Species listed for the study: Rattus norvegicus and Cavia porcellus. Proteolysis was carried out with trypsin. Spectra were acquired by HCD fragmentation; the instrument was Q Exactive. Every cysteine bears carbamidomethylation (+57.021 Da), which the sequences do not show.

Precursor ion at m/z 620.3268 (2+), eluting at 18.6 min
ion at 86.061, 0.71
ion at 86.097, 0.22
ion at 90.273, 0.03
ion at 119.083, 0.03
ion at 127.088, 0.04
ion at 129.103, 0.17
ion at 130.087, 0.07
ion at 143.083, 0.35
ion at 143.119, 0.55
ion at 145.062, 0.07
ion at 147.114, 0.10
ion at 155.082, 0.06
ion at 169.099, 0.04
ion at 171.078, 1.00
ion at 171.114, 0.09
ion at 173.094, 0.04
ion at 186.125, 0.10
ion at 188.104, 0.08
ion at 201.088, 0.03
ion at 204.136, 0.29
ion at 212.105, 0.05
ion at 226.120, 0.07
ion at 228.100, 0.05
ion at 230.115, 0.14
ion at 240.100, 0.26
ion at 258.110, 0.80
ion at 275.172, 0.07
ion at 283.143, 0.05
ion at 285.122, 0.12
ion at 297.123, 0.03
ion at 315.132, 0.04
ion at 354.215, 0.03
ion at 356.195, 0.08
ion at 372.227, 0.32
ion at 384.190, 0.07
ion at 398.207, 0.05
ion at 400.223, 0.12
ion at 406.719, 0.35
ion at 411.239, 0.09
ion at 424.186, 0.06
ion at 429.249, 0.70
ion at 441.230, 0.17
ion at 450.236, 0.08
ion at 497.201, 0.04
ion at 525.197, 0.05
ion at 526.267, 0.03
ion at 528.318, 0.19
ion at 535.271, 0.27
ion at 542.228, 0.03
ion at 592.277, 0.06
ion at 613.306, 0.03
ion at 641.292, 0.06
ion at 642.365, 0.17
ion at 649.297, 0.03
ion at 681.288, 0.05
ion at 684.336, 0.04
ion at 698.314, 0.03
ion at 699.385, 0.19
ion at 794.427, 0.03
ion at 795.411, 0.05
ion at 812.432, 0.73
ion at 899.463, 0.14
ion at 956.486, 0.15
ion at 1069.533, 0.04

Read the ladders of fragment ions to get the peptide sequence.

Precursor at m/z 620.3268 and 2+, hence neutral mass 1238.639 Da.

y ladder from the C-terminus, baseline water + proton = 19.018:
y1 147.114: +128.096 = K
y2 204.136: +57.022 = G
y3 275.172: +71.036 = A
y4 372.227: +97.055 = P
y5 429.249: +57.022 = G
y6 528.318: +99.069 = V
y7 642.365: +114.047 = N
y8 699.385: +57.020 = G
y9 812.432: +113.047 = P(+15.99)
y10 899.463: +87.031 = S
y11 956.486: +57.023 = G
y12 1069.533: +113.047 = P(+15.99)
The whole peptide (MH+) lies 170.11 above the last y ion, matching a gap, perhaps A + V, or G + L/I

That gives [gap 170.11]P(ox)GSP(ox)GNVGPAGK; these steps do not settle the rest.

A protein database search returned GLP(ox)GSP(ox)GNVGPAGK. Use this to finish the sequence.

The gap of 170.11 is GL, calculated 170.106.
The peptide's calculated mass is 1238.626 Da.

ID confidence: strong, 90%
Annotated peaks: 86.097: imm L/I, 127.088: GP-CO internal, 129.103: y1-H2O, 130.087: y1-NH3, 143.083: P(ox)G-CO internal, 143.119: a2, 145.062: GS internal, 147.114: y1, 155.082: GP internal, 169.099: PA internal, 171.078: P(ox)G internal, 171.114: b2, 173.094: SP(ox)-CO internal, 186.125: y2-H2O, 201.088: SP(ox) internal, 204.136: y2, 226.120: GPA internal, 240.100: P(ox)GS-H2O internal, 258.110: P(ox)GS internal, 275.172: y3, 283.143: GPAG internal, 285.122: P(ox)GN internal, 315.132: GSP(ox)G internal, 354.215: y4-H2O, 372.227: y4, 384.190: P(ox)GNV internal, 398.207: y9-NH3(2+), 406.719: y9(2+), 429.249: y5, 441.230: y10-H2O(2+), 450.236: y10(2+), 526.267: y12-H2O(2+), 528.318: y6, 535.271: y12(2+), 542.228: P(ox)GSP(ox)GN internal, 642.365: y7, 699.385: y8, 795.411: y9-NH3, 812.432: y9, 899.463: y10, 956.486: y11, 1069.533: y12